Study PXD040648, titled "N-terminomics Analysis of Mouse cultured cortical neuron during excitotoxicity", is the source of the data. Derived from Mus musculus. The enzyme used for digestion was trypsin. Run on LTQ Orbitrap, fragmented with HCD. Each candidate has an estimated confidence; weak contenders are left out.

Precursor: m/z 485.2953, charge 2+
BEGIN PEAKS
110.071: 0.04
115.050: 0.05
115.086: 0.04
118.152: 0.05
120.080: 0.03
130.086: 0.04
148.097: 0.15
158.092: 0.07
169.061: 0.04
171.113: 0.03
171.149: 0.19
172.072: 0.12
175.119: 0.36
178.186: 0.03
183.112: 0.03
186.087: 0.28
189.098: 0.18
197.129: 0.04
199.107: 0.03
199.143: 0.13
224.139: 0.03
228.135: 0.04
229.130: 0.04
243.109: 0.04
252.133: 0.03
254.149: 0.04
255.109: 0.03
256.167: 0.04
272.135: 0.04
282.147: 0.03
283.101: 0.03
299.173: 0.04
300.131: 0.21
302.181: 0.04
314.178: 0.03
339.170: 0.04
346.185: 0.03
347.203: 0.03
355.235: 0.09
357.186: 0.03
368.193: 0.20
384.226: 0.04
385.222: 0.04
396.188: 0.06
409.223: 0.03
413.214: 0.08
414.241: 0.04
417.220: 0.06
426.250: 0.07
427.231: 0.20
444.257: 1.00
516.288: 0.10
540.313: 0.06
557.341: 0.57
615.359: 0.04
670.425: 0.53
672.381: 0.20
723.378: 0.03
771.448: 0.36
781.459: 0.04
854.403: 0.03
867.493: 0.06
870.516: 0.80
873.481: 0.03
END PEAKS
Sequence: (me2)-AVVGVVAGGGR (0.90)
Modified residues: dimethylation on the N-terminus | Chemical formula: C42H76N14O12 | Share of listed intensity explained: 40% | Protein: Large ribosomal subunit protein uL2 (Rpl8, P62918) | Residues: 164-174 | Protein's organism: Mus musculus | Order taken from the database: none
What each peak is:
BEGIN PEAKS
110.071: 0.04 ?
115.050: 0.05 ?
115.086: 0.04 ?
118.152: 0.05 ?
120.080: 0.03 ?
130.086: 0.04 ?
148.097: 0.15 ?
158.092: 0.07 y1-17
169.061: 0.04 ?
171.113: 0.03 ?
171.149: 0.19 a2
172.072: 0.12 internal GGG
175.119: 0.36 y1
178.186: 0.03 ?
183.112: 0.03 ?
186.087: 0.28 internal AGG
189.098: 0.18 ?
197.129: 0.04 ?
199.107: 0.03 ?
199.143: 0.13 b2
224.139: 0.03 ?
228.135: 0.04 internal VAG
229.130: 0.04 ?
243.109: 0.04 internal AGGG
252.133: 0.03 ?
254.149: 0.04 ?
255.109: 0.03 ?
256.167: 0.04 internal VVG
272.135: 0.04 y3-17
282.147: 0.03 ?
283.101: 0.03 ?
299.173: 0.04 ?
300.131: 0.21 ?
302.181: 0.04 ?
314.178: 0.03 ?
339.170: 0.04 ?
346.185: 0.03 y4
347.203: 0.03 ?
355.235: 0.09 b4
357.186: 0.03 ?
368.193: 0.20 ?
384.226: 0.04 ?
385.222: 0.04 ?
396.188: 0.06 ?
409.223: 0.03 ?
413.214: 0.08 ?
414.241: 0.04 ?
417.220: 0.06 y5
426.250: 0.07 ?
427.231: 0.20 ?
444.257: 1.00 ?
516.288: 0.10 y6
540.313: 0.06 ?
557.341: 0.57 ?
615.359: 0.04 y7
670.425: 0.53 ?
672.381: 0.20 y8
723.378: 0.03 ?
771.448: 0.36 y9
781.459: 0.04 ?
854.403: 0.03 ?
867.493: 0.06 ?
870.516: 0.80 y10
873.481: 0.03 ?
END PEAKS